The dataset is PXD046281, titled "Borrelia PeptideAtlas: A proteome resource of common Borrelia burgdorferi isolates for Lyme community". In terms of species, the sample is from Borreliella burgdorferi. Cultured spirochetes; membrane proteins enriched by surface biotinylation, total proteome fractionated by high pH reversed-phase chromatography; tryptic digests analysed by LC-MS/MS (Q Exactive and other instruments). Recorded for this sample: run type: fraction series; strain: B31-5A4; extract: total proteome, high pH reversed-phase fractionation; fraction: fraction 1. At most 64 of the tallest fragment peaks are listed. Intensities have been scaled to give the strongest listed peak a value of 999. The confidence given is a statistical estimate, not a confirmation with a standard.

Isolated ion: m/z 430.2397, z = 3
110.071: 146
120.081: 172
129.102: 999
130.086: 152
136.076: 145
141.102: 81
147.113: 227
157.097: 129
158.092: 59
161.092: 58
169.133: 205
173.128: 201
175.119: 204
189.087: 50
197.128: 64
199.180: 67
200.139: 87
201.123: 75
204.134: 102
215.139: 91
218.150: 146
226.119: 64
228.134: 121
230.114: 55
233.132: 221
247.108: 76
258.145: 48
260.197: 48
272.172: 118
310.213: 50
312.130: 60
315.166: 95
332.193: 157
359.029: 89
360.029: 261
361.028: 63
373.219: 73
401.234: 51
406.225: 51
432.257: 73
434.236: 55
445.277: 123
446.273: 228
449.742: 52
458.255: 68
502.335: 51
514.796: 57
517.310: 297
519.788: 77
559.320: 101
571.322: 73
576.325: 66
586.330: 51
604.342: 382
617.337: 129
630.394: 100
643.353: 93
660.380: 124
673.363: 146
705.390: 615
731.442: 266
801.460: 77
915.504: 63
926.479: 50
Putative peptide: M(+15.99)LLNKNNLNAK [0.99]
Modifications: oxidation on M1
Calculated mass: 1287.6969 Da
Mass error: +0.3 ppm
Explained intensity: 35%
Order not fixed by the main ion series: M1-L2
Annotated peaks:
110.071: 146 = ?
120.081: 172 = ?
129.102: 999 = y1-H2O
130.086: 152 = y1-NH3
136.076: 145 = ?
141.102: 81 = ?
147.113: 227 = y1
157.097: 129 = ?
158.092: 59 = ?
161.092: 58 = ?
169.133: 205 = ?
173.128: 201 = ?
175.119: 204 = ?
189.087: 50 = ?
197.128: 64 = b2-CH4SO
199.180: 67 = ?
200.139: 87 = y2-H2O
201.123: 75 = y2-NH3
204.134: 102 = ?
215.139: 91 = ?
218.150: 146 = y2
226.119: 64 = ?
228.134: 121 = ?
230.114: 55 = ?
233.132: 221 = a2
247.108: 76 = ?
258.145: 48 = ?
260.197: 48 = ?
272.172: 118 = ?
310.213: 50 = b3-CH4SO
312.130: 60 = ?
315.166: 95 = y3-NH3
332.193: 157 = y3
359.029: 89 = ?
360.029: 261 = ?
361.028: 63 = ?
373.219: 73 = ?
401.234: 51 = y7++
406.225: 51 = ?
432.257: 73 = ?
434.236: 55 = ?
445.277: 123 = y4
446.273: 228 = ?
449.742: 52 = y8-NH3++
458.255: 68 = y8++
502.335: 51 = ?
514.796: 57 = y9++
517.310: 297 = ?
519.788: 77 = ?
559.320: 101 = y5
571.322: 73 = ?
576.325: 66 = ?
586.330: 51 = ?
604.342: 382 = ?
617.337: 129 = ?
630.394: 100 = ?
643.353: 93 = ?
660.380: 124 = ?
673.363: 146 = y6
705.390: 615 = ?
731.442: 266 = ?
801.460: 77 = y7
915.504: 63 = y8
926.479: 50 = ?